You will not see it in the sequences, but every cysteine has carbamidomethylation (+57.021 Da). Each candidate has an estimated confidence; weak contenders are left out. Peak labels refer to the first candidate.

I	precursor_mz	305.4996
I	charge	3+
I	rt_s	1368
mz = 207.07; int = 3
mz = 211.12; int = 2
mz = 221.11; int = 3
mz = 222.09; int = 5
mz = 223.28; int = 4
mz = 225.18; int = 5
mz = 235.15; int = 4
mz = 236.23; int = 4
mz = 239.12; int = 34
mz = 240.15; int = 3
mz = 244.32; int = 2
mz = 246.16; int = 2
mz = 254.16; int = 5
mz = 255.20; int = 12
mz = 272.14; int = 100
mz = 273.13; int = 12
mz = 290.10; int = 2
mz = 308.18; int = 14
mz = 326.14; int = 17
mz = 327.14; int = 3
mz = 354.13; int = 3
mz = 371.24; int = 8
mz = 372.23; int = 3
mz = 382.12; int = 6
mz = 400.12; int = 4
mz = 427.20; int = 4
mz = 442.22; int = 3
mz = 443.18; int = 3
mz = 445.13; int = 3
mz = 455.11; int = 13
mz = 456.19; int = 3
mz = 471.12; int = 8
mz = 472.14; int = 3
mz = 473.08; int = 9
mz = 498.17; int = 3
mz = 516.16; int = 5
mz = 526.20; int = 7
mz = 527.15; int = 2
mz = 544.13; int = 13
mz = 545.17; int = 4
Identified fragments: 272.14 y(2) +PR, 371.24 y(3) +V, 442.22 y(4) +A, 239.12 b(2) +TH, 326.14 b(3) +S, 473.08 b(4) +F, 544.13 b(5) +A, 254.16 y(2)-H2O, 255.20 y(2)-NH3, 308.18 b(3)-H2O, 455.11 b(4)-H2O, 211.12 a(2), 456.19 b(4)-H2O iso1, 545.17 b(5) iso1
Peptide matches: {"THSFAVPR": "99%"}
Explained intensity: 69%
Bond coverage: 5 of 7
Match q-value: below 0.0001
Species: Bacillus subtilis
Precursor neutral mass: 913.477 Da
Order not shown by the fragments: T1-H2, P7-R8

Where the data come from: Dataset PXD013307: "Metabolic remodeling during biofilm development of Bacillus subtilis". Sample organism: Bacillus subtilis subsp. subtilis NCIB 3610 = ATCC 6051 = DSM 10. Sample conditions: strain: NCIB 3610; material: pellicle biofilm cells; time: 28 h. The sample was digested using trypsin. The peptide ions were fragmented by HCD. Fragment m/z values are accurate only to about 0.5.